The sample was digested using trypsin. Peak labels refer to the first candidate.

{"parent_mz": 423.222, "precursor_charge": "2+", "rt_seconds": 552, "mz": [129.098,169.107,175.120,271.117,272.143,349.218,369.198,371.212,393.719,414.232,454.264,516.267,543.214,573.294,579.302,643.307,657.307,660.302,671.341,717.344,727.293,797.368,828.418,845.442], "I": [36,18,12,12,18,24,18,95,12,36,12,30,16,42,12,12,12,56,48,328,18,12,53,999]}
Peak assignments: 175.120 is y1, 369.198 is y3, 516.267 is y4, 573.294 is y5, 717.344 is y7, 643.307 is y6-NH3, 845.442 is p
First choice: KGSGFGHR
Confidence: confident
PTMs: none
Molecular formula: C36H56N14O10
Monoisotopic mass: 844.4304 Da
Share of listed intensity explained: 75%
Bond coverage: 5 of 7
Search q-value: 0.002
Precursor neutral mass: 844.429 Da
Order not fixed by the main ion series: G2-S3, G6-H7